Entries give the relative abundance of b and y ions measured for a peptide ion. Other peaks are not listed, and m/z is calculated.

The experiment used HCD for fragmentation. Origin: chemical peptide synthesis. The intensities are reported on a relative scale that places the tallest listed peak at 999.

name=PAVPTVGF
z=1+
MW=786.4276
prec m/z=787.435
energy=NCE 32
mass,I,Ion
166.086,70,y1
169.097,280,b2
223.108,70,y2
268.166,240,b3
322.176,200,y3
365.218,50,b4
423.224,50,y4
466.266,100,b5
520.277,999,y5
565.334,100,b6
619.345,50,y6
622.356,30,b7

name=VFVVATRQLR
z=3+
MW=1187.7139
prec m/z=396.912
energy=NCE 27
mass,I,Ion
175.119,30,y1
247.144,100,b2
372.727,50,y6++
422.262,220,y7++
471.796,999,y8++
545.330,659,y9++

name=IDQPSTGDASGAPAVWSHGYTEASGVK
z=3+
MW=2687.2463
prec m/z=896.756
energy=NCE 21
mass,I,Ion
229.118,80,b2
357.177,440,b3
454.230,20,b4
541.262,20,b5
568.273,10,y11++
642.309,40,b6
661.312,30,y12++
699.331,10,b7
710.846,10,y13++
794.891,110,y15++
814.358,20,b8
830.410,30,y16++
858.921,100,y17++
885.395,100,b9
902.437,140,y18++
911.447,30,y9
937.955,120,y19++
972.427,20,b10
995.469,80,y20++
1023.979,290,y21++
1048.506,20,y10
1074.503,110,y22++
1100.485,20,b12
1118.019,110,y23++
1135.538,10,y11
1166.546,999,y24++
1222.043,30,b25++
1288.088,20,y26++
1321.617,20,y12
1588.775,10,y15

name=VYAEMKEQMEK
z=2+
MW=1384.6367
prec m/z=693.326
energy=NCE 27
mass,I,Ion
147.113,190,y1
263.139,609,b2
276.155,140,y2
334.176,250,b3
407.196,90,y3
462.220,70,y7++
463.219,160,b4
526.741,100,y8++
535.254,120,y4
562.260,999,y9++
594.259,70,b5
643.791,939,y10++
664.297,230,y5
722.354,10,b6
792.392,300,y6
851.397,80,b7
923.432,440,y7
979.455,60,b8
1052.475,340,y8
1110.496,90,b9
1123.512,879,y9
1239.538,100,b10
1286.576,90,y10

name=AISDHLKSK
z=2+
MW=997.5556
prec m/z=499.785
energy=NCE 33
mass,I,Ion
147.113,771,y1
185.128,371,b2
234.145,400,y2
272.160,57,b3
306.695,86,y5++
362.240,257,y3
364.208,57,y6++
407.725,342,y7++
464.267,171,y8++
475.324,171,y4
524.246,114,b5
612.383,314,y5
637.330,114,b6
727.410,143,y6
765.425,29,b7
814.442,999,y7
852.457,114,b8
927.526,29,y8

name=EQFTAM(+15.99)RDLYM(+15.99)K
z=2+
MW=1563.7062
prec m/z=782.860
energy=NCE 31
mass,I,Ion
147.113,559,y1
258.108,999,b2
294.148,809,y2
405.177,150,b3
457.212,380,y3
506.225,70,b4
554.758,110,b9++
570.296,250,y4
580.776,80,y9++
636.290,100,b10++
654.310,320,y10++
685.323,80,y5
718.339,170,y11++
988.459,100,y7
1059.496,190,y8
1108.509,310,b9
1160.544,250,y9
1271.573,460,b10
1307.612,290,y10
1418.608,70,b11

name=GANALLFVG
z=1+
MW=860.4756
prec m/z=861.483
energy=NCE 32
mass,I,Ion
129.066,20,b2
175.108,50,y2
243.109,380,b3
314.146,999,b4
322.176,30,y3
427.230,809,b5
540.314,400,b6
687.382,220,b7
786.451,60,b8

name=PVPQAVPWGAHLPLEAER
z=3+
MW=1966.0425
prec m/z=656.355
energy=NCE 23
mass,I,Ion
197.128,307,b2
627.343,77,b12++
688.359,192,y12++
714.378,231,y6
737.894,77,y13++
773.412,154,y14++
837.442,38,y15++
885.968,999,y16++
1375.712,38,y12